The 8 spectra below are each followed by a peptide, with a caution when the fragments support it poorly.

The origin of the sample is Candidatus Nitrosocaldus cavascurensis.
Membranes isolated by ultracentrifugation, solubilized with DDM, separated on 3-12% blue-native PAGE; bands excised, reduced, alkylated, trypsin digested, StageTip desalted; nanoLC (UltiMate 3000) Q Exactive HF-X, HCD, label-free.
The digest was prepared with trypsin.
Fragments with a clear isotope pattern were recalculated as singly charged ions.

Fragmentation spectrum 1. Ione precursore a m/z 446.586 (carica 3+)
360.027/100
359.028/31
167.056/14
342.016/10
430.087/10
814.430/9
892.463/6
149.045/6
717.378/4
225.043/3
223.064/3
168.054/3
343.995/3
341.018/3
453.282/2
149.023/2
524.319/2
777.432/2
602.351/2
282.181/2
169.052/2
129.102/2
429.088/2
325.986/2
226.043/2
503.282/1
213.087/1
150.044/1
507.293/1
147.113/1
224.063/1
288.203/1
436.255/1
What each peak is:
147.113  y1 +K
503.282  y4 +NLE
602.351  y5 +V
717.378  y6 +D
814.430  y7 +P
453.282  b4
524.319  b5 +A
129.102  y1-18
436.255  b4-17
507.293  b5-17
Proposed peptide: NKPLAPDVNLEK 90%
Monoisotopic mass: 1336.7351 Da | Protein: Cell division cycle protein 48 homolog AF_1297 (NCAV_1715, A0A2K5ATA1) | Measured neutral mass: 1336.736 Da | Residues the ladder does not order: N1-L4, N9-E11

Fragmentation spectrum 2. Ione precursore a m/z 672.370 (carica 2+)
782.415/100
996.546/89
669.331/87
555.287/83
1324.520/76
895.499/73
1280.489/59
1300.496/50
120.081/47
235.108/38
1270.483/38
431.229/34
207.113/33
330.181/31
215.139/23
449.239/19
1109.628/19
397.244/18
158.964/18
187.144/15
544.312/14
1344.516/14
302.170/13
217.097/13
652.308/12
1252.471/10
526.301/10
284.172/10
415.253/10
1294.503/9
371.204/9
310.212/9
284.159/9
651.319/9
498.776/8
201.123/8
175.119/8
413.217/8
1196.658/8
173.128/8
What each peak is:
284.172  y2 +HK
371.204  y3 +S
555.287  y5 +PS
669.331  y6 +N
782.415  y7 +I
895.499  y8 +L
996.546  y9 +T
498.776  y9^2
1109.628  y10 +L
1196.658  y11 +S
235.108  b2 +FS
449.239  b4 +LT
651.319  y6-18
652.308  y6-17
217.097  b2-18
330.181  b3-18
431.229  b4-18
544.312  b5-18
207.113  a2
173.128  int(SL-28)
187.144  int(LT-28)
201.123  int(SL)
215.139  int(LT)
284.159  int(SLT-18)
302.170  int(SLT)
415.253  int(SLTL)
120.081  immonium F
Proposed peptide: FSLTLINPSSHK 99%
Monoisotopic mass: 1342.7245 Da | Protein: DUF2070 domain-containing protein (NCAV_0774, A0A2K5AQQ2) | Measured neutral mass: 1342.725 Da | Residues the ladder does not order: P8-S9, H11-K12

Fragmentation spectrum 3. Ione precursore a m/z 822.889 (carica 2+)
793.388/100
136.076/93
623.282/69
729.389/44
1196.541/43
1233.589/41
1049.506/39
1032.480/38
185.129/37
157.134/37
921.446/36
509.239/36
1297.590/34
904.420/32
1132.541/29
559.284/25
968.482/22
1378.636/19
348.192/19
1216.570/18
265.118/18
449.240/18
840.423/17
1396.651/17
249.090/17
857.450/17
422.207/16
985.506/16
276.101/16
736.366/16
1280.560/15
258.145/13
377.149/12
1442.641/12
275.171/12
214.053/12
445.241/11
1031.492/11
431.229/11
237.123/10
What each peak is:
275.171  y2 +QK
422.207  y3 +M[+15.9949]
509.239  y4 +S
623.282  y5 +N
736.366  y6 +I
793.388  y7 +G
921.446  y8 +Q
1049.506  y9 +Q
1196.541  y10 +M[+15.9949]
1297.590  y11 +T
185.129  b2 +AL
348.192  b3 +Y
449.240  b4 +T
258.145  y2-17
445.241  y4-64
559.284  y5-64
729.389  y7-64
857.450  y8-64
904.420  y8-17
985.506  y9-64
1031.492  y9-18
1032.480  y9-17
1132.541  y10-64
1233.589  y11-64
1280.560  y11-17
1396.651  y12-64
1442.641  y12-18
431.229  b4-18
157.134  a2
237.123  int(YT-28)
249.090  int(TM[+15.9949])
265.118  int(YT)
276.101  int(M[+15.9949]Q)
377.149  int(TM[+15.9949]Q)
136.076  immonium Y
Proposed peptide: ALYTM[+15.9949]QQGINSM[+15.9949]QK 99%
Monoisotopic mass: 1643.7647 Da | Protein: Uncharacterized protein (NCAV_1447, A0A2K5ASJ2) | Measured neutral mass: 1643.763 Da | Residues the ladder does not order: A1-L2, Q13-K14

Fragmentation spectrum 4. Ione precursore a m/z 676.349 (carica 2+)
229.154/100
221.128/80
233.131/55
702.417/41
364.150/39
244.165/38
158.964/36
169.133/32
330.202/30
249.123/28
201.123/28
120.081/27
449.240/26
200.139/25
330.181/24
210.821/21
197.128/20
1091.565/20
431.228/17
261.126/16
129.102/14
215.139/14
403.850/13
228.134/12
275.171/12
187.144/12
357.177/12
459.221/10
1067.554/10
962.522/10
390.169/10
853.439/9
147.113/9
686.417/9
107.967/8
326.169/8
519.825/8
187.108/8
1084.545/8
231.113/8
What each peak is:
147.113  y1 +K
275.171  y3 +GA
686.417  y7
962.522  y9 +EF
1091.565  y10 +E
261.126  b2 +M[+15.9949]I
390.169  b3 +E
129.102  y1-18
200.139  y2-18
201.123  y2-17
197.128  b2-64
326.169  b3-64
233.131  a2
120.081  immonium F
Proposed peptide: M[+15.9949]IEEFANLLGAK 90%
Monoisotopic mass: 1350.6853 Da | Protein: Electron transfer flavoprotein subunit alpha (etfA, A0A2K5AT00) | Measured neutral mass: 1350.683 Da | Residues the ladder does not order: M1-I2, E4-F5, A6-L9, G10-A11

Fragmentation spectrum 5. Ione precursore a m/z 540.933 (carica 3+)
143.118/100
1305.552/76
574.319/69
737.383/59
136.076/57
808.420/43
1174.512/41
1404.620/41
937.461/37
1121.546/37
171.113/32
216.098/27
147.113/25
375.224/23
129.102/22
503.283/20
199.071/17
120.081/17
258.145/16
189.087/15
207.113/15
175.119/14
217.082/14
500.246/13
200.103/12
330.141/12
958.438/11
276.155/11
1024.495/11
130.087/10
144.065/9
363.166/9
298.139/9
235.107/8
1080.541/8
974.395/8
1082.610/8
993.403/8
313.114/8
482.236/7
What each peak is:
147.113  y1 +K
276.155  y2 +E
375.224  y3 +V
503.283  y4 +Q
574.319  y5 +A
737.383  y6 +Y
808.420  y7 +A
937.461  y8 +E
1024.495  y9 +S
1121.546  y10 +P
171.113  b2 +GL
258.145  b3 +S
500.246  b5 +QN
129.102  y1-18
130.087  y1-17
482.236  b5-18
143.118  a2
189.087  int(SE-28)
199.071  int(SE-18)
200.103  int(AQ)
207.113  int(AY-28)
216.098  int(SQ)
217.082  int(SE)
235.107  int(AY)
330.141  int(SQN)
363.166  int(YAQ)
136.076  immonium Y
Proposed peptide: GLSQNPSEAYAQVEK 99%
Monoisotopic mass: 1619.7791 Da | Protein: A-type ATP synthase subunit I (NCAV_0070, A0A2K5ANQ4) | Measured neutral mass: 1619.777 Da | Residues the ladder does not order: G1-L2, Q4-N5

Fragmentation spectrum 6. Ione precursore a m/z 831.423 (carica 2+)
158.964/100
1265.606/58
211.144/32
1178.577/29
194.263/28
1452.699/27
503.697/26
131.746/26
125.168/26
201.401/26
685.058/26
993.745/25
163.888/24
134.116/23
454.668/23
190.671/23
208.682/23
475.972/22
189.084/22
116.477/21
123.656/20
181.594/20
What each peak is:
1178.577  y10
1265.606  y11 +S
211.144  b2 +LP
Proposed peptide: LPSVSTESAEELPRF 60% or something else 40%
Measured neutral mass: 1660.831 Da

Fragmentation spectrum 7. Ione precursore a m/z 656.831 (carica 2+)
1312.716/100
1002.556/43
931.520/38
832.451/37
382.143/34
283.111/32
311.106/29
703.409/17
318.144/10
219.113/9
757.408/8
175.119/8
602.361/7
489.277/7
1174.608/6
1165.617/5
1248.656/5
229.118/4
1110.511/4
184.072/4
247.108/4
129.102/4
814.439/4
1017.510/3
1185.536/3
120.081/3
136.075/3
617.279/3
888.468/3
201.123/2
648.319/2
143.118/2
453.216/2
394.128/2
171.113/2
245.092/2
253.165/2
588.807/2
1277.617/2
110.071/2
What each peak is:
175.119  y1 +R
489.277  y4 +NLS
602.361  y5 +I
703.409  y6 +T
832.451  y7 +E
931.520  y8 +V
1002.556  y9 +A
1165.617  y10 +Y
311.106  b2 +M[+15.9949]Y
382.143  b3 +A
814.439  y7-18
247.108  b2-64
318.144  b3-64
283.111  a2
648.319  prec-17^2
143.118  int(AV-28)
171.113  int(AV)
201.123  int(LS)
229.118  int(VE)
136.075  immonium Y
Proposed peptide: M[+15.9949]YAVETINLSR 99%
Monoisotopic mass: 1311.6493 Da | Protein: ATPase component (HGP, A0A2K5AS36) | Measured neutral mass: 1311.647 Da | Residues the ladder does not order: N8-S10

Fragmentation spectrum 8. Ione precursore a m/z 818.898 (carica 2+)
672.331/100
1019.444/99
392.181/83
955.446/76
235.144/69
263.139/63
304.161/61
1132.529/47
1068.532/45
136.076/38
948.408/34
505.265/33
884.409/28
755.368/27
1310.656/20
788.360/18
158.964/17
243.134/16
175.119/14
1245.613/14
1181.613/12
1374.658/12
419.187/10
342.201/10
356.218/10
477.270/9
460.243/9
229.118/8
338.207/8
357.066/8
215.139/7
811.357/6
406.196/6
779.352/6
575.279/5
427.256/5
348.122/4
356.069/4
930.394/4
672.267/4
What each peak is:
175.119  y1 +R
304.161  y2 +E
419.187  y3 +D
575.279  y5 +GV
672.331  y6 +P
948.408  y8 +EM[+15.9949]
1019.444  y9 +A
1132.529  y10 +L
1245.613  y11 +L
1374.658  y12 +E
263.139  b2 +YV
392.181  b3 +E
505.265  b4 +L
755.368  y7-64
884.409  y8-64
930.394  y8-18
955.446  y9-64
1068.532  y10-64
1181.613  y11-64
1310.656  y12-64
235.144  a2
477.270  a4
215.139  int(EL-28)
229.118  int(VE)
243.134  int(EL)
338.207  int(ELL-18)
342.201  int(VEL)
348.122  int(AEM[+15.9949])
356.218  int(ELL)
427.256  int(ELLA)
136.076  immonium Y
Proposed peptide: YVELLAEM[+15.9949]PGVDER 99%
Monoisotopic mass: 1635.7814 Da | Protein: SHSP domain-containing protein (NCAV_0090, A0A2K5ANR7) | Measured neutral mass: 1635.781 Da | Residues the ladder does not order: Y1-V2, E7-M8, G10-V11